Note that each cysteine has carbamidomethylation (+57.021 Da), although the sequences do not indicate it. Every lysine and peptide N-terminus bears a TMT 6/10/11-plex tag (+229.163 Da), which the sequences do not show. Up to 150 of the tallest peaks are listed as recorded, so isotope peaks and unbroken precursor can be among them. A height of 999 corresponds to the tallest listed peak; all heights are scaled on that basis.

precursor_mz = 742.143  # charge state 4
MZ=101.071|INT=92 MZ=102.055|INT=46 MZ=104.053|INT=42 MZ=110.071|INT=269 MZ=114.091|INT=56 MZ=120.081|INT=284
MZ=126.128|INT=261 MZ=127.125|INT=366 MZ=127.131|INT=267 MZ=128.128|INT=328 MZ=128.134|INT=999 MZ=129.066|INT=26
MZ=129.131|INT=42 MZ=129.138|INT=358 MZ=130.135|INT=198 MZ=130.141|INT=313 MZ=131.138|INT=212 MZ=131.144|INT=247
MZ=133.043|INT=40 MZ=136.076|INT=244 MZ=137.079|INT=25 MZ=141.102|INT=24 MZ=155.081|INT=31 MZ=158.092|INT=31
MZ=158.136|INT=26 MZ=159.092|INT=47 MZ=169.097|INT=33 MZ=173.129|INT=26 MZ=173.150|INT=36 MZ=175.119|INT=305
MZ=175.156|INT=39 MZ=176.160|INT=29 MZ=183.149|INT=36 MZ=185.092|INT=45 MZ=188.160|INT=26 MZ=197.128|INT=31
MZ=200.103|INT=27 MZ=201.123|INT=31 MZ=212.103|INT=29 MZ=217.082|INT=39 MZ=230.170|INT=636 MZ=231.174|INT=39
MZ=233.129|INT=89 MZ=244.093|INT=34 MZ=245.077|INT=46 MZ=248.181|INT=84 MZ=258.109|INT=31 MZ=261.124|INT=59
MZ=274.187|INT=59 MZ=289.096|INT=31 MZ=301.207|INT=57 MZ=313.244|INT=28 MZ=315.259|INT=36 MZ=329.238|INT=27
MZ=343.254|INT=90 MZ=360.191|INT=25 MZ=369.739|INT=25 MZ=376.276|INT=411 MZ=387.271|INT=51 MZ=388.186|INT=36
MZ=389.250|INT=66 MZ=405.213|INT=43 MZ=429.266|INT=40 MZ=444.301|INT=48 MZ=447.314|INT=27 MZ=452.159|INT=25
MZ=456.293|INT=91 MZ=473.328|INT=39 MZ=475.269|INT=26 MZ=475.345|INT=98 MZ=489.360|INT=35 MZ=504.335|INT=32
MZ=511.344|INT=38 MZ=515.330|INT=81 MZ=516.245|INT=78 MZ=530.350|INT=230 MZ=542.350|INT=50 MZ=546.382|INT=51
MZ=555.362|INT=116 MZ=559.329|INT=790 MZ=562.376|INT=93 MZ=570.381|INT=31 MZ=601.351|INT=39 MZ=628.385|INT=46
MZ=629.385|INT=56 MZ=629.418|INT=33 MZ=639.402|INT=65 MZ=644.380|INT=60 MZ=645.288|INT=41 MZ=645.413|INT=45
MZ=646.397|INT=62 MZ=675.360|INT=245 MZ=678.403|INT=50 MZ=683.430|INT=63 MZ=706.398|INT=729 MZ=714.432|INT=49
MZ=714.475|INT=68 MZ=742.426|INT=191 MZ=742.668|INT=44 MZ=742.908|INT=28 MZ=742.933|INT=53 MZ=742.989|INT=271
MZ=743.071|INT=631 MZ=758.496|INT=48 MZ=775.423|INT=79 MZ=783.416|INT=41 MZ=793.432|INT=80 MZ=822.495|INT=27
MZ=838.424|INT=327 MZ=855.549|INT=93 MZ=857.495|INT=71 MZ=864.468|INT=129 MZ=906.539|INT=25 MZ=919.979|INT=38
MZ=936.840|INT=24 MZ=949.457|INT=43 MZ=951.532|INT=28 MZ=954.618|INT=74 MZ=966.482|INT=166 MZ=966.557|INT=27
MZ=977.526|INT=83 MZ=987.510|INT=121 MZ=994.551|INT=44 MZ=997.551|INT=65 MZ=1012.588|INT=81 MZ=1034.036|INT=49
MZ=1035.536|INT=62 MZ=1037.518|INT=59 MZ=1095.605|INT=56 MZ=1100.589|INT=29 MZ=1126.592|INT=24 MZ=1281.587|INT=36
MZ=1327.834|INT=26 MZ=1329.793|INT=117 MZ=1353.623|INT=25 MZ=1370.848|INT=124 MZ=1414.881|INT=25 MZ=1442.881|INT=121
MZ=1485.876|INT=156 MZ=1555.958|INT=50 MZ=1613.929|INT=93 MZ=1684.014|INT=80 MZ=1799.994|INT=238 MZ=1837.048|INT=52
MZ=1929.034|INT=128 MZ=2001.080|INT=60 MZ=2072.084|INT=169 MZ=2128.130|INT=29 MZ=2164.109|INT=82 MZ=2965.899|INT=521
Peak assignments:
ion	m/z
y1	175.119
y2	274.187
y3	387.271
y4	515.330
y5	675.360
y6	838.424
y7	966.482
y8	1037.518
y10	1281.587
b1	343.254
b2	444.301
b3	559.329
b4	706.398
b8	1370.848
b9	1485.876
b10	1613.929
b12	1799.994
b13	1929.034
b15	2128.130
y1-NH3	158.092
y7-NH3	949.457
a1	315.259
a4	678.403
internal QYC	452.159
internal KDQ	601.351
internal PIKD	683.430
internal IKDQ	714.432
imm Q	101.071
imm E	102.055
imm F	120.081
imm C(cam)	133.043
imm Y	136.076
cleaved tag	230.170
reporter	126.128
reporter	127.125
reporter	127.131
reporter	128.128
reporter	128.134
reporter	129.131
reporter	129.138
reporter	130.135
reporter	130.141
reporter	131.138
reporter	131.144
imm Y 13C	137.079
cleaved tag 13C	231.174
Candidate sequences:
#1 LTDFPPIKDQADEAQYCQLVR, firm, 99%
Molecular formula: C126[13C]8H211N31[15N]2O40S
Calculated monoisotopic mass: 2964.5421 Da
Bond coverage: 17 of 20
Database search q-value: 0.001
Order taken from the database: P5-K8

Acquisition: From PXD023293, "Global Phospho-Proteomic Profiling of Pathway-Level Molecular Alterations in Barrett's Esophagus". Taxonomy: Homo sapiens. The sample: material: esophageal biopsy; multiplexed: Barrett's esophagus, paired adjacent normal and non-Barrett's control biopsies. Proteolysis was carried out with trypsin. Acquisition instrument: Q Exactive HF-X. The peak lists were processed by MaxQuant, which moves fragments of known charge to their 1+ m/z.